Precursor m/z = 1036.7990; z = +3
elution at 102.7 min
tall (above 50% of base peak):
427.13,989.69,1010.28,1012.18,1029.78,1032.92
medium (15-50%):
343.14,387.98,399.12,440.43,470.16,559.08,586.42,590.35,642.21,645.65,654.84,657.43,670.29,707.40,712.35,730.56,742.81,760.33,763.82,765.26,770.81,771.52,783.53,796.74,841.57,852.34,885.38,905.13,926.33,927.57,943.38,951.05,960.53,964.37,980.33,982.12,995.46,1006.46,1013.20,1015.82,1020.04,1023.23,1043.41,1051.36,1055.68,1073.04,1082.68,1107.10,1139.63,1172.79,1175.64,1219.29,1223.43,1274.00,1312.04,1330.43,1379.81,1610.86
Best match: SANDVSWAIGEGLGGSVEGFADMMNETAHR
Posterior probability: 90%
Mods: none | Precursor mass error: +1.2 ppm | Matched intensity: 14% | Backbone bonds with an ion: 6 of 29 | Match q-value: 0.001 | Neutral mass: 3107.375 Da | Stretches of unproven order: S1-V5, S6-A8, I9-L13, G14-E18, G19-F20, A21-D22, M23-R30
Marked peaks: 989.69 y8+; 1175.64 y10+; 1379.81 y12+; 905.13 y17++; 1139.63 y22++; 1312.04 y25++; 927.57 b9-NH3+; 760.33 b7+ or y22+++

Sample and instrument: The sample was prepared from Methylorubrum extorquens PA1. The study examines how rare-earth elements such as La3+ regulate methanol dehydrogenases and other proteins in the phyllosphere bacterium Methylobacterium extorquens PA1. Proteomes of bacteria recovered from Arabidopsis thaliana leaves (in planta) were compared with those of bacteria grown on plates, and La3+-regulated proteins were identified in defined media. The sample: strain: PA1; material: bacterial cells. Protein digestion was performed with trypsin. Fragment spectra were generated by HCD and measured on Orbitrap Fusion. Fragment tolerance: 0.5 m/z.